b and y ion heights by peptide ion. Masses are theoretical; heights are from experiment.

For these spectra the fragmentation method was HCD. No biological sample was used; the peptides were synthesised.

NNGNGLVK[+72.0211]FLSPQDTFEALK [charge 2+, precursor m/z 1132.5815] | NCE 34
147.113; 9% (y1)
229.093; 21% (b2)
260.197; 8% (y2)
286.115; 6% (b3)
331.234; 14% (y3)
400.158; 47% (b4)
457.179; 10% (b5)
460.277; 17% (y4)
607.345; 15% (y5)
708.393; 36% (y6)
823.420; 20% (y7)
869.448; 5% (b8)
1048.531; 100% (y9)
1135.563; 86% (y10)
1248.647; 33% (y11)
1395.715; 53% (y12)
1595.832; 36% (y13)
1694.900; 16% (y14)

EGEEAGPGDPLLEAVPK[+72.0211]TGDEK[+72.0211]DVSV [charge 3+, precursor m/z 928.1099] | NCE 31
118.086; 18% (y1)
187.071; 7% (b2)
205.118; 100% (y2)
304.187; 3% (y3)
419.214; 4% (y4)
432.203; 3% (y7 2+)
445.157; 12% (b4)
516.194; 11% (b5)
573.215; 16% (b6)
619.330; 4% (y5)
748.372; 2% (y6)
842.316; 30% (b9)
863.399; 1% (y7)
881.431; 1% (b17 2+)
922.480; 2% (y16 2+)
939.369; 5% (b10)
1028.520; 2% (y18 2+)
1052.453; 41% (b11)
1165.537; 11% (b12)
1221.584; 5% (y10)
1294.580; 9% (b13)
1318.637; 45% (y11)
1365.617; 21% (b14)
1464.685; 9% (b15)

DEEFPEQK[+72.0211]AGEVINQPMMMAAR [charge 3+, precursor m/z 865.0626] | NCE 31
175.119; 48% (y1)
245.077; 41% (b2)
246.156; 9% (y2)
290.141; 1% (y5 2+)
317.193; 18% (y3)
355.661; 4% (y6 2+)
374.119; 69% (b3)
404.187; 19% (y7 2+)
448.234; 21% (y4)
468.217; 15% (y8 2+)
521.188; 11% (b4)
579.274; 23% (y5)
618.241; 7% (b5)
631.314; 6% (y11 2+)
710.315; 17% (y6)
807.367; 100% (y7)
875.342; 2% (b7)
935.426; 10% (y8)
942.437; 14% (b16 2+)
1037.000; 5% (y18 2+)
1049.469; 43% (y9)
1075.458; 11% (b8)
1162.553; 12% (y10)
1332.559; 14% (b11)
1447.685; 12% (y13)
1518.723; 5% (y14)
1544.712; 3% (b13)

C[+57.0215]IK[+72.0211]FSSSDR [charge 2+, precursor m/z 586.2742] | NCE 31
175.119; 44% (y1)
290.146; 2% (y2)
377.178; 5% (y3)
449.717; 11% (y7 2+)
464.210; 15% (y4)
474.238; 1% (b3)
506.259; 3% (y8 2+)
551.242; 47% (y5)
698.310; 84% (y6)
898.427; 100% (y7)
1011.511; 5% (y8)